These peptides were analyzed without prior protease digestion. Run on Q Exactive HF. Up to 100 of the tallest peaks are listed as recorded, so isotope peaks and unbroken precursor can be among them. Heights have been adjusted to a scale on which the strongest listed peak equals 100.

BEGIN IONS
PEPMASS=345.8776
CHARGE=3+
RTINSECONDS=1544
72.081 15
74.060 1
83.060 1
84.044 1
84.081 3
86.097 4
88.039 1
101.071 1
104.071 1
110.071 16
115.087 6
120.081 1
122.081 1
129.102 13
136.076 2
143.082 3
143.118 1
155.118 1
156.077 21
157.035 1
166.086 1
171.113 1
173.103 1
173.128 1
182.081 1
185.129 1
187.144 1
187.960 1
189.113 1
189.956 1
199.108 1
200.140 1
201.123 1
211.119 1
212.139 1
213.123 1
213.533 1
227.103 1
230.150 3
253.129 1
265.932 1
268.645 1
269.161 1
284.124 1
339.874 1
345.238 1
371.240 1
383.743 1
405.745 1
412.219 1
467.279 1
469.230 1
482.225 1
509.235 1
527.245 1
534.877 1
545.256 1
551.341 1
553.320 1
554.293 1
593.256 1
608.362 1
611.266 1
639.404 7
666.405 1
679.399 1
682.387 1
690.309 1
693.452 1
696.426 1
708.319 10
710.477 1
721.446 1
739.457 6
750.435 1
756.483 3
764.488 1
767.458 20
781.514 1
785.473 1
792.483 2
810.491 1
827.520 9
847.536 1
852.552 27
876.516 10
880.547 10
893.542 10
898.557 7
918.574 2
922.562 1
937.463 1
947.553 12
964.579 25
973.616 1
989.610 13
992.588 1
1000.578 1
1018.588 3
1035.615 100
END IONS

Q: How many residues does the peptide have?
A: Its length is 9 residues.

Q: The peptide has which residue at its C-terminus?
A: Histidine, written H.

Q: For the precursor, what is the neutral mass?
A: Neutral mass = 3 × (m/z − 1.00728) = 1034.611 Da.

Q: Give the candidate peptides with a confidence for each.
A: AAARLRQIH, 0.98

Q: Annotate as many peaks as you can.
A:
y1: 156.077
y2: 269.161
y4: 553.320
y5: 666.405
y7: 893.542
y8: 964.579
b2: 143.082
b6: 639.404
b7: 767.458
b8: 880.547
y7-NH3: 876.516
y8-NH3: 947.553
b7-NH3: 750.435
a2: 115.087
a8: 852.552
precursor-H2O(3+): 339.874
precursor: 1035.615
imm(Q-NH3): 84.044
imm(L/I): 86.097
imm(Q): 101.071
imm(H): 110.071